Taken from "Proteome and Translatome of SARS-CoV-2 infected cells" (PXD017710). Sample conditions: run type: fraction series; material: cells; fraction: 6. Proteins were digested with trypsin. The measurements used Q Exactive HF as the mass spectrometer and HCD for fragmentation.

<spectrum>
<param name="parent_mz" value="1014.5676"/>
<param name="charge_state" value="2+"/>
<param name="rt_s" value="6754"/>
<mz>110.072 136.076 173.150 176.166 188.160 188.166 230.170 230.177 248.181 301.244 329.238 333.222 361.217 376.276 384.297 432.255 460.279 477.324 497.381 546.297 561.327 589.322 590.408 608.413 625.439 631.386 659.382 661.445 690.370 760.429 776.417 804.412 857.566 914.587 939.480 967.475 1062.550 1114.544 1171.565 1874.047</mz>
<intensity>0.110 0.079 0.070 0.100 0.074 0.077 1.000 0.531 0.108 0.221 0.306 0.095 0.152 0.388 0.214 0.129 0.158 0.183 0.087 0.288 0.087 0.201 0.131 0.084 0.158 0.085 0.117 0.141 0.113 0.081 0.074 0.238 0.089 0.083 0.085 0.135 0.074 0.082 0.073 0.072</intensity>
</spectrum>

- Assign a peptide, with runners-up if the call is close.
  [+229.1629]-VMETNYFGPVALTK[+229.1629]
Estimated probability: 99%

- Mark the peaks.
  230.170 -> tag ion, 376.276 -> y1, 329.238 -> b1, 804.412 -> b5, 301.244 -> a1, 589.322 -> b3, 477.324 -> y2, 460.279 -> b2, 661.445 -> y4, 967.475 -> b6, 590.408 -> y3, 690.370 -> b4, 857.566 -> y6, 561.327 -> a3, 939.480 -> a6, 914.587 -> y7, 1114.544 -> b7, 136.076 -> imm Y, 776.417 -> y12-NH3++, 1171.565 -> b8

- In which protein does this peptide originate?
  Dehydrogenase/reductase SDR family member 7B (DHRS7B, Q6IAN0), residues 162 to 175.

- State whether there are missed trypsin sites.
  No site was missed.